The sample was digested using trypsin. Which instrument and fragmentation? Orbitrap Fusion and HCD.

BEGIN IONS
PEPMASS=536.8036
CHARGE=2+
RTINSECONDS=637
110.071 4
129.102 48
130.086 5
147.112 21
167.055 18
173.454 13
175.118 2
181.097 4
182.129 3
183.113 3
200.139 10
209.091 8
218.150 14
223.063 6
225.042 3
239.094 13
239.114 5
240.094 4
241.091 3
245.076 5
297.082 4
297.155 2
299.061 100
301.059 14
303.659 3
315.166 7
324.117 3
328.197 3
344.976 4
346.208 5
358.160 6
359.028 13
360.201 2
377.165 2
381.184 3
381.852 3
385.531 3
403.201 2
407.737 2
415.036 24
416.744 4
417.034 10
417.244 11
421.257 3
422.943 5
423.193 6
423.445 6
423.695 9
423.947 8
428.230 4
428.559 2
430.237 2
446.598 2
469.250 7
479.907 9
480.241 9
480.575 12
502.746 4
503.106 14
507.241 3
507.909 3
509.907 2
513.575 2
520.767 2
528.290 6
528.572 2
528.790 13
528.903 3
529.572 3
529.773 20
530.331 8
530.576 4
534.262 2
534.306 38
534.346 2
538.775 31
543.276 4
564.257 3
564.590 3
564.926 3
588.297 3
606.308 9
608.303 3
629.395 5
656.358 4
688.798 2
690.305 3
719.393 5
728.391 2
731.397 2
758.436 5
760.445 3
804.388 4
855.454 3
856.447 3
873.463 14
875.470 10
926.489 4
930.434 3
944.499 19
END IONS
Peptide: KAEDVIAQAK (moderate, 70%) / KADEVIAQAK (very low, 30%)
The order of two neighbouring residues is in doubt.
Assigned peaks, taking the likeliest candidate:
129.102  y1-H2O
130.086  y1-NH3
147.112  y1
182.129  b2-H2O
183.113  b2-NH3
200.139  b2
218.150  y2
328.197  y3-H2O
346.208  y3
417.244  y4
428.230  b8(2+)
528.290  precursor-NH3(2+)
530.331  y5
543.276  b5
629.395  y6
656.358  b6
855.454  b8
873.463  y8
926.489  b9
944.499  y9